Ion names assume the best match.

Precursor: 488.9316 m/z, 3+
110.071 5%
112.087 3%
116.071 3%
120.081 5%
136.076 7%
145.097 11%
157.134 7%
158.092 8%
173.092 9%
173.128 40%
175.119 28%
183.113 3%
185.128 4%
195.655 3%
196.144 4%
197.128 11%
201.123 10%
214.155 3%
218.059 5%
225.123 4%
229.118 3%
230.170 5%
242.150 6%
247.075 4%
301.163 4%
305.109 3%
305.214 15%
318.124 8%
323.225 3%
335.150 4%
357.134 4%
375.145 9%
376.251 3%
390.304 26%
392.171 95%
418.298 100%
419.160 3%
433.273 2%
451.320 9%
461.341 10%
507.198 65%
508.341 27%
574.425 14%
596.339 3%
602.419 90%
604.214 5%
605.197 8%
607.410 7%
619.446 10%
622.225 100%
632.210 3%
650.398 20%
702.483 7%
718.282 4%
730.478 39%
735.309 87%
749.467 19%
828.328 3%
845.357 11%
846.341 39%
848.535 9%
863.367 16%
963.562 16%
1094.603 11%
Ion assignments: y_1 +R = 175.119, y_2 +C(cam) = 335.150, y_3 +G = 392.171, y_4 +D = 507.198, y_5 +D = 622.225, y_6 +L = 735.309, y_7 +Q = 863.367, b_1 +(tmtpro)-I = 418.298, b_3 +AL = 602.419, b_4 +Q = 730.478, y_1-NH3 = 158.092, y_2-NH3 = 318.124, y_3-NH3 = 375.145, y_5-H2O = 604.214, y_5-NH3 = 605.197, y_6-NH3 = 718.282, y_7-H2O = 845.357, y_7-NH3 = 846.341, a_1 = 390.304, a_2 = 461.341, a_3 = 574.425, a_4 = 702.483, internal AL-CO = 157.134, internal AL = 185.128, internal LD-CO = 201.123, internal LQ-CO = 214.155, internal GC(cam) = 218.059, internal LD = 229.118, internal LQ = 242.150, Imm-R-NH3 = 112.087, cleaved tag = 305.214
Putative peptide: (tmtpro)-IALQLDDGC(cam)R
Confidence in the match: 0.99
PTMs: a TMTpro tag on the N-terminus and carbamidomethylation on C9 | Molecular formula: C55[13C]7H106N16[15N]2O20S | Error: +0.2 ppm | Bonds covered: 8 of 9 | Protein match: Tether containing UBX domain for GLUT4 (Aspscr1, A6HLH6) | Species: Rattus norvegicus | Observed mass: 1463.773 Da | Stretches of unproven order: A2-L3

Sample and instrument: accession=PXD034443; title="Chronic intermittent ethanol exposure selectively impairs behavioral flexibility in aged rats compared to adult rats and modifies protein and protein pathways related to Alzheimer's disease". Derived from Rattus norvegicus. Sample conditions: material: hippocampus; time: young adult (8 weeks old at start); tmt mix: ethanol gavage and water gavage rats; fraction: 3. Proteins were cut into peptides with trypsin. What were the spectra measured on? Q Exactive HF.